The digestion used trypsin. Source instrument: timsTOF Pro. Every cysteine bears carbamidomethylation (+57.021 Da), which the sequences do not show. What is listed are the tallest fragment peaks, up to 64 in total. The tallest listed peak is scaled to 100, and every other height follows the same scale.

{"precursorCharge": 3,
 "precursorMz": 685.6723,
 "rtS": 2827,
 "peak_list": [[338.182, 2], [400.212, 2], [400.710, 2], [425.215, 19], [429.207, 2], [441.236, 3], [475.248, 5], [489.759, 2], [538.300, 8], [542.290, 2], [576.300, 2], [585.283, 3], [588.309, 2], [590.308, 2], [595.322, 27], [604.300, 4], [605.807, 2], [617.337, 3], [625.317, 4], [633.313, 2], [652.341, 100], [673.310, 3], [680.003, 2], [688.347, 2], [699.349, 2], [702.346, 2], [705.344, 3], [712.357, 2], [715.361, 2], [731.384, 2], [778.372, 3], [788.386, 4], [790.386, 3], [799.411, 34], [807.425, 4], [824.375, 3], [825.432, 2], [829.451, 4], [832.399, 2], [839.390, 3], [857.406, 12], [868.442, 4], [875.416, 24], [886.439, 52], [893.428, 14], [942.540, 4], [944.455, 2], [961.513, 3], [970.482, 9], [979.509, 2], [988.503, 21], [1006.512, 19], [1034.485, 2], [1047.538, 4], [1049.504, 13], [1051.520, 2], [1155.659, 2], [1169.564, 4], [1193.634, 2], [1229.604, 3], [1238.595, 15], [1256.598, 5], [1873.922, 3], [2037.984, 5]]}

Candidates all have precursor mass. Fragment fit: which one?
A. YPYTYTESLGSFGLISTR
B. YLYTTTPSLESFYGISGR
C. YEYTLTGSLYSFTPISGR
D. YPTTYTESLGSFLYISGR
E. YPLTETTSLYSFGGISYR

E: YPLTETTSLYSFGGISYR.

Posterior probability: 99%
Explained peaks: 338.18 = y(2); 400.21 = y(7)²⁺; 425.22 = y(3); 441.24 = int PLTE; 475.25 = b(4); 538.30 = y(4); 576.30 = a(5); 595.32 = y(5); 604.30 = b(5); 625.32 = y(11)²⁺; 652.34 = y(6); 680.00 = precursor-NH3³⁺; 705.34 = b(6); 788.39 = b(7)-H2O; 799.41 = y(7); 832.40 = y(15)-H2O²⁺; 868.44 = y(8)-H2O; 875.42 = b(8)-H2O; 886.44 = y(8); 893.43 = b(8); 988.50 = b(9)-H2O; 1006.51 = b(9); 1049.50 = y(9); 1169.56 = b(10); 1238.60 = b(11)-H2O; 1256.60 = b(11); 1873.92 = y(17)-H2O